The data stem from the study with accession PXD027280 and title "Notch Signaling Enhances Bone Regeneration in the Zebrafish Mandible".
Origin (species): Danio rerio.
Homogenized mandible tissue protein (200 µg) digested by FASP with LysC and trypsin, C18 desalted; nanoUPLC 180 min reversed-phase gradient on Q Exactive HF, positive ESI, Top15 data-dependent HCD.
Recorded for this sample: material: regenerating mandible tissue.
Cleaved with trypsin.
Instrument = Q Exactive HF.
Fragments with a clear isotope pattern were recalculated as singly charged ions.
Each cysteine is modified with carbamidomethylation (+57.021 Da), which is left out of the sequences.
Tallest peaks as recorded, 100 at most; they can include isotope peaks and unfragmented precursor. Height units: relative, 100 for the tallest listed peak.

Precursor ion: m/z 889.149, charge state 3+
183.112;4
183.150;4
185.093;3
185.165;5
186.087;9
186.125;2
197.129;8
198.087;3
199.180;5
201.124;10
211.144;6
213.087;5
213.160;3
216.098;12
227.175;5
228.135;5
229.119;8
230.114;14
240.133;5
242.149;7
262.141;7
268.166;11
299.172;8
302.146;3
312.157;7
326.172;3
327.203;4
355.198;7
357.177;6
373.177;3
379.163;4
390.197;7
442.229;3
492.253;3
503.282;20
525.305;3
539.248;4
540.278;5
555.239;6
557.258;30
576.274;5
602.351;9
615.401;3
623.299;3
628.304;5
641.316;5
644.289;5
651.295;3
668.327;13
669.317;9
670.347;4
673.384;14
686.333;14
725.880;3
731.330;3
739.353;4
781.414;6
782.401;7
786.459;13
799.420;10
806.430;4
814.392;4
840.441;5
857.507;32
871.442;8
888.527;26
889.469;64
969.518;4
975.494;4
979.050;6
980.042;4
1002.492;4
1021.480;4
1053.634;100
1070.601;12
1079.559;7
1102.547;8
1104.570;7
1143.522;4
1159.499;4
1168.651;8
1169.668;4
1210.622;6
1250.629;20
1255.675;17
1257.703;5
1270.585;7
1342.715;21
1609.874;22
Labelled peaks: 1053.63 y10, 857.51 y8, 557.26 int(PGLSSD), 1609.87 y16, 1342.72 y13, 503.28 y4, 1255.68 y12, 673.38 y6, 686.33 b6, 786.46 y7, 668.33 b6-H2O, 268.17 int(PGL), 799.42 b7, 201.12 int(SL), 602.35 y5, 669.32 b6-NH3, 229.12 int(LD), 1168.65 y11, 197.13 int(PV), 242.15 int(QI), 782.40 b7-NH3, 390.20 y3, 355.20 int(VASP), 262.14 y2, 312.16 b3-H2O, 555.24 b5-H2O, 1210.62 b12, 357.18 int(LDQ), 781.41 b7-H2O, 227.18 int(II), 213.09 int(DP), 840.44 y17-NH3 2+, 199.18 int(II-CO), 185.17 int(IV-CO), 183.11 int(SL-H2O), 969.52 b9, 442.23 int(PGLSS), 213.16 int(IV), 373.18 y3-NH3, 185.09 int(SP)
Likeliest peptide: ESLDQIIVASPGLSSDPVALAVLQDK (prob. 0.99)
PTMs: none
Calculated monoisotopic mass: 2664.4222 Da
Matched intensity: 58%
Bonds covered: 16 of 25
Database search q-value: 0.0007
Source protein: Ubiquitin-like protein 7b isoform X1 (ubl7b, A0AC58HSZ0)
Position in protein: 135-160
Taxon: Danio rerio
Order taken from the database: E1-I6, V8-A9, P11-G12, P17-V18, D25-K26